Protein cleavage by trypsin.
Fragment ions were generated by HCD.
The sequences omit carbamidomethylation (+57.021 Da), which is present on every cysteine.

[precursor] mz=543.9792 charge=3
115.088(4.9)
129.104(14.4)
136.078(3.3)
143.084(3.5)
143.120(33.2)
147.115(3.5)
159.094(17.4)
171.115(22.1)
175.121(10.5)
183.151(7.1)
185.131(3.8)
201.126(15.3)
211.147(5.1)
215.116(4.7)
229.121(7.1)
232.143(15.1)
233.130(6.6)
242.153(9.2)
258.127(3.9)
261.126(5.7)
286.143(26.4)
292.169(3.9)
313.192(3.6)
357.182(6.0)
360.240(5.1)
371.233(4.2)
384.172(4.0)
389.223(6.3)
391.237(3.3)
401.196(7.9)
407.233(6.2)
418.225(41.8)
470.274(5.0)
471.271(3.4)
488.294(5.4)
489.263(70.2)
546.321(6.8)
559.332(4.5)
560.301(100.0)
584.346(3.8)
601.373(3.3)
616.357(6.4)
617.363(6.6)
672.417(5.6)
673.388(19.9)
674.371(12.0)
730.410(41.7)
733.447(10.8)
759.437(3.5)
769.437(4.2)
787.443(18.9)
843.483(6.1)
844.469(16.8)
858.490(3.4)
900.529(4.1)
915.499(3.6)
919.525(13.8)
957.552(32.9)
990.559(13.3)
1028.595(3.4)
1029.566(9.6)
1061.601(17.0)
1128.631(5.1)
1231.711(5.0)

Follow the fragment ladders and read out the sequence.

The precursor ion at m/z 543.9792 carries charge 3+, so its neutral mass is 1628.916 Da.

y ladder, read from the C-terminal end, beginning with water plus a proton (19.018):
y1 175.121: +156.103 = R
y2 232.143: +57.022 = G
y3 418.225: +186.082 = W
y4 489.263: +71.038 = A
y5 560.301: +71.038 = A
y6 673.388: +113.087 = L/I
y7 730.410: +57.022 = G
y(n) 1029.566: +299.156 = a gap consistent with L/I + W
y(n) 1128.631: +99.065 = V
From the final y ion to the whole peptide (MH+): 501.29 = a stretch of undetermined residues

From the N-terminus, the b series, with one proton (1.007) as its origin:
b2 211.147: +210.140 = a gap consistent with L/I + P
b(n) 601.373: +390.226 = a stretch of undetermined residues
b(n) 672.417: +71.044 = A
b(n) 787.443: +115.026 = D
b(n) 900.529: +113.086 = L/I
b(n) 957.552: +57.023 = G

Given the precursor mass, the b ion at 211.147 and the y ion at 1128.631 break bonds that are 291.15 apart: a gap consistent with K + Y

What the steps support is <210.140><291.15>VADLGLAAWGR; they leave the rest open. Any L could be I.

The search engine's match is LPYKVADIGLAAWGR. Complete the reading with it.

The gap of 210.140 is LP, calculated 210.137.
The gap of 291.15 is YK, calculated 291.158.
Its calculated mass is 1628.904 Da, and the precursor gives 1628.916.

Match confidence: confident
Assigned peaks: int(AA-CO) at 115.088, immonium Y at 136.078, int(AA) at 143.084, int(VA-CO) at 143.120, immonium W at 159.094, int(VA) at 171.115, y1 at 175.121, a2 at 183.151, int(LA) at 185.131, int(DI-CO) at 201.126, b2 at 211.147, y2-NH3 at 215.116, int(DI) at 229.121, y2 at 232.143, int(PY-CO) at 233.130, int(GLA) at 242.153, int(AW) at 258.127, int(PY) at 261.126, int(VAD) at 286.143, int(YK) at 292.169, int(GLAA) at 313.192, int(ADIG) at 357.182, int(PYK) at 389.223, int(YKV) at 391.237, y3-NH3 at 401.196, y3 at 418.225, b9-H2O²⁺ at 470.274, int(PYKV) at 488.294, y4 at 489.263, int(PYKVA) at 559.332, y5 at 560.301, b5-NH3 at 584.346, b5 at 601.373, b6 at 672.417, y6 at 673.388, y7 at 730.410, b7-H2O at 769.437, b7 at 787.443, b8 at 900.529, b9 at 957.552, y10 at 1029.566, y11 at 1128.631